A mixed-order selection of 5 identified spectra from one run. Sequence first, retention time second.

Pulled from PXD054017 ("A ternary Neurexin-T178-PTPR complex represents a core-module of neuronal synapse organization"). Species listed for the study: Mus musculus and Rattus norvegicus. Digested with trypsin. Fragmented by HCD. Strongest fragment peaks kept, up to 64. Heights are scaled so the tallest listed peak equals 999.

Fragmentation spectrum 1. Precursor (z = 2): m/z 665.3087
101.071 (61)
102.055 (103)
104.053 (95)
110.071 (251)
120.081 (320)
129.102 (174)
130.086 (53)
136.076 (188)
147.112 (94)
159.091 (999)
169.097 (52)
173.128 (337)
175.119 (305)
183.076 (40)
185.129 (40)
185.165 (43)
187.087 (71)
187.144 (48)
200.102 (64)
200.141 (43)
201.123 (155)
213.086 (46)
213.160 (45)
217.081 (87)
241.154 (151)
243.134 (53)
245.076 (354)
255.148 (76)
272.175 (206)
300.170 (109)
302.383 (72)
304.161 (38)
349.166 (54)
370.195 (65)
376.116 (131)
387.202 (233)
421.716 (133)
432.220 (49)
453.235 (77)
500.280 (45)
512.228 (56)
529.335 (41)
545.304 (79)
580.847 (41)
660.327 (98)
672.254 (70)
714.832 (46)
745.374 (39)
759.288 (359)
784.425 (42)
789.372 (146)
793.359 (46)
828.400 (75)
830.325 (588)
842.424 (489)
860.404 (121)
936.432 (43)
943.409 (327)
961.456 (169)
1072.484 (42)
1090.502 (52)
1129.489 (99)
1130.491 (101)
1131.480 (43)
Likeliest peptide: SLWLASC(+57.02)YC(+71.04)R (90%)
Peak labels:
* 136.076 = immonium Y
* 159.091 = immonium W
* 173.128 = a2
* 175.119 = y1
* 185.129 = internal LA
* 201.123 = b2
* 272.175 = internal LW-CO
* 300.170 = internal LW
* 349.166 = y2
* 387.202 = b3
* 500.280 = b4
* 512.228 = y3
* 672.254 = y4
* 759.288 = y5
* 830.325 = y6
* 943.409 = y7
* 1129.489 = y8
* 1130.491 = y8+i
* 1131.480 = y8+2i
Retention time: 92.5 min

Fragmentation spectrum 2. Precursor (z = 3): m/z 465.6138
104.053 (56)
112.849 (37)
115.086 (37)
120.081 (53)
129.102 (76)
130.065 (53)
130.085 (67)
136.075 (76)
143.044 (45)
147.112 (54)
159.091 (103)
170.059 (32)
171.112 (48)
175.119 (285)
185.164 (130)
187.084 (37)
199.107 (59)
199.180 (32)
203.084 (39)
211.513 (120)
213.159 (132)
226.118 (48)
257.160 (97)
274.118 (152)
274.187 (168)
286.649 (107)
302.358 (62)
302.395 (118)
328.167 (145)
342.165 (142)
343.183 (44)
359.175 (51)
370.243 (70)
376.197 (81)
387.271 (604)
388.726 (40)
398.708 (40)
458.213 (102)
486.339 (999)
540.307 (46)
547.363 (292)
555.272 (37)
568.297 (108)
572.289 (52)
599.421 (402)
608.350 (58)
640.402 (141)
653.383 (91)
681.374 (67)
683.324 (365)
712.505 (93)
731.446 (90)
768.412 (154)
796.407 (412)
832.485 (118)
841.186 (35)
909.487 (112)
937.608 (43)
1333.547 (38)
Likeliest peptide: N(+0.98)WRPQLLVLVR (99%)
Peak labels:
* 159.091 = immonium W
* 175.119 = y1
* 185.164 = internal LV-CO
* 213.159 = internal LV
* 226.118 = internal PQ
* 257.160 = y2-NH3
* 274.118 = a2
* 274.187 = y2
* 342.165 = b5^2
* 343.183 = internal WR
* 370.243 = y3-NH3
* 387.271 = y3
* 398.708 = b6^2
* 458.213 = b3
* 486.339 = y4
* 547.363 = y9^2
* 555.272 = b4
* 568.297 = internal WRPQ
* 599.421 = y5
* 640.402 = y10^2
* 683.324 = b5
* 712.505 = y6
* 768.412 = a6
* 796.407 = b6
* 909.487 = b7
* 937.608 = y8
Retention time: 123.2 min

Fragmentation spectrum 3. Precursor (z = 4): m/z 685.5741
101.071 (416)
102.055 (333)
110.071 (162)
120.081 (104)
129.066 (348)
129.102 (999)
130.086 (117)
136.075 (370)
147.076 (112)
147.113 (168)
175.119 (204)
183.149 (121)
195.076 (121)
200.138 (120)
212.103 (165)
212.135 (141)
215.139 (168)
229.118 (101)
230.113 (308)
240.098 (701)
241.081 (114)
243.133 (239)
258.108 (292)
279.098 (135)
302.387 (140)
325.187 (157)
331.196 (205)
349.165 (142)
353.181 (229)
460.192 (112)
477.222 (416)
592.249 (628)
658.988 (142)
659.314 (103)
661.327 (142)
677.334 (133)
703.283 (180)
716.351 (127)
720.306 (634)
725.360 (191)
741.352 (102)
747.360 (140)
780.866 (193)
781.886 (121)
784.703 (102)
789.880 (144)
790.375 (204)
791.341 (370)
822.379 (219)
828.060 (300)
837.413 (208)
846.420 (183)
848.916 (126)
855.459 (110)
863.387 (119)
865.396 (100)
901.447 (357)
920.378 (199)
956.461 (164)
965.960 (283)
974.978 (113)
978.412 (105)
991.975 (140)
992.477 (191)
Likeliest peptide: EQLEEQASQHRLELQEAQDQC(+71.04)R (90%)
Peak labels:
* 101.071 = immonium Q
* 102.055 = a1
* 110.071 = immonium H
* 175.119 = y1
* 215.139 = internal LE-CO
* 230.113 = a2
* 240.098 = b2-H2O
* 241.081 = b2-NH3
* 243.133 = internal LE
* 258.108 = b2
* 349.165 = y2
* 353.181 = b3-H2O
* 460.192 = y3-NH3
* 477.222 = y3
* 592.249 = y4
* 703.283 = y5-NH3
* 716.351 = b12-H2O^2
* 720.306 = y5
* 725.360 = b12^2
* 747.360 = y18^3
* 780.866 = b13-H2O^2
* 789.880 = b13^2
* 790.375 = y19^3
* 791.341 = y6
* 828.060 = y20^3
* 837.413 = b14-H2O^2
* 846.420 = b14^2
* 848.916 = y13^2
* 901.447 = b15-H2O^2
* 920.378 = y7
* 956.461 = y15^2
* 965.960 = b16-H2O^2
* 974.978 = b16^2
* 991.975 = y16^2
* 992.477 = y16^2+i
Retention time: 64.2 min

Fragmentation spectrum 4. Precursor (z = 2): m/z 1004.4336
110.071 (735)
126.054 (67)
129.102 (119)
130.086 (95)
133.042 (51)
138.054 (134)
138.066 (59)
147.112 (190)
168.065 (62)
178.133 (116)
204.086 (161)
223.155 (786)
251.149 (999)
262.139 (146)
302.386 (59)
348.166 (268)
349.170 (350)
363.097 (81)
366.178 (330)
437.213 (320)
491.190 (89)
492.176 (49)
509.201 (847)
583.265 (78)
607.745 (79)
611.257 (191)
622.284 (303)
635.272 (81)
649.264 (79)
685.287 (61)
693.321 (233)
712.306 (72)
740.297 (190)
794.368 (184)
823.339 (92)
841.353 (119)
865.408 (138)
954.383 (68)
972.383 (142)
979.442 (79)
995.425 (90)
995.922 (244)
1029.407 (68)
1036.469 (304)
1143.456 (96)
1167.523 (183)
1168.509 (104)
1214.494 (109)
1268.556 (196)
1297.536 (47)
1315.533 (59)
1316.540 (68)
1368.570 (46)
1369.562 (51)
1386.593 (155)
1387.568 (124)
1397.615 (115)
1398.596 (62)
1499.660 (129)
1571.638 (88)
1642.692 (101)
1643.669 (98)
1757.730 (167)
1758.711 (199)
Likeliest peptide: HLDAC(+71.04)ETMGNATAIC(+57.02)SDK (90%)
Peak labels:
* 110.071 = immonium H
* 129.102 = y1-H2O
* 130.086 = y1-NH3
* 133.042 = immonium C(cam)
* 147.112 = y1
* 223.155 = a2
* 251.149 = b2
* 262.139 = y2
* 348.166 = b3-H2O
* 349.170 = y3
* 363.097 = internal C(+57.02)SD
* 366.178 = b3
* 437.213 = b4
* 491.190 = y4-H2O
* 492.176 = y4-NH3
* 509.201 = y4
* 583.265 = a5
* 607.745 = b11^2
* 611.257 = b5
* 622.284 = y5
* 649.264 = b12-H2O^2
* 685.287 = b13-NH3^2
* 693.321 = y6
* 712.306 = a6
* 740.297 = b6
* 794.368 = y7
* 823.339 = b7-H2O
* 841.353 = b7
* 865.408 = y8
* 954.383 = b8-H2O
* 972.383 = b8
* 979.442 = y9
* 995.425 = precursor-H2O^2
* 995.922 = precursor-NH3^2
* 1029.407 = b9
* 1036.469 = y10
* 1143.456 = b10
* 1167.523 = y11
* 1168.509 = y11+i
* 1214.494 = b11
* 1268.556 = y12
* 1297.536 = b12-H2O
* 1315.533 = b12
* 1316.540 = b12+i
* 1368.570 = b13-H2O
* 1369.562 = b13-NH3
* 1386.593 = b13
* 1397.615 = y13
* 1398.596 = y13+i
* 1499.660 = b14
* 1571.638 = y14
* 1642.692 = y15
* 1643.669 = y15+i
* 1757.730 = y16
* 1758.711 = y16+i
Retention time: 62.3 min

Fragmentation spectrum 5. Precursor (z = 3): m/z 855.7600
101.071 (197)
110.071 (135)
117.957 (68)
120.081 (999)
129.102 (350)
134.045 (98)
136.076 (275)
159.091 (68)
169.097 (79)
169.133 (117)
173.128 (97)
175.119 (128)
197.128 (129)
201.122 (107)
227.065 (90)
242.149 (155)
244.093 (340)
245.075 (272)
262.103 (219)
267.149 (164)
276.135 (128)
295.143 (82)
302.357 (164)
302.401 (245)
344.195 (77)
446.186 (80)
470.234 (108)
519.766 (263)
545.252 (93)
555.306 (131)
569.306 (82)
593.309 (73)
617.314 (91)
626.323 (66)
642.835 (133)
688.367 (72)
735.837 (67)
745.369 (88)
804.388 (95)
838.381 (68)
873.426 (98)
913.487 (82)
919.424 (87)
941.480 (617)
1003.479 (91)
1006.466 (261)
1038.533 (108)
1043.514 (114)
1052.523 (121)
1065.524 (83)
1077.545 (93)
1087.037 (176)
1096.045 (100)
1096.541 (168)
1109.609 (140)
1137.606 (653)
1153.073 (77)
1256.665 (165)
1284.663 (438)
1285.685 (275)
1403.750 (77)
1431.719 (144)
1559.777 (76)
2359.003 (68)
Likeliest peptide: VSEGPRPFAPVFFQSDDKVSLQD (99%)
Peak labels:
* 101.071 = immonium Q
* 120.081 = immonium F
* 134.045 = y1
* 169.097 = b2-H2O
* 169.133 = internal PV-CO
* 173.128 = internal SL-CO
* 197.128 = internal PV
* 201.122 = internal SL
* 242.149 = internal LQ
* 244.093 = y2-H2O
* 245.075 = y2-NH3
* 262.103 = y2
* 267.149 = internal FF-CO
* 276.135 = internal FQ
* 295.143 = internal FF
* 344.195 = internal PVF
* 446.186 = internal SDDK
* 470.234 = b5
* 519.766 = b10^2
* 569.306 = b11^2
* 626.323 = b6
* 642.835 = b12^2
* 804.388 = y7
* 913.487 = a9
* 919.424 = y8
* 941.480 = b9
* 1006.466 = y9
* 1038.533 = b10
* 1043.514 = b19-H2O^2
* 1052.523 = b19^2
* 1087.037 = b20-H2O^2
* 1096.045 = b20^2
* 1096.541 = b20^2+i
* 1109.609 = a11
* 1137.606 = b11
* 1256.665 = a12
* 1284.663 = b12
* 1285.685 = b12+i
* 1403.750 = a13
* 1431.719 = b13
* 1559.777 = b14
Retention time: 112.6 min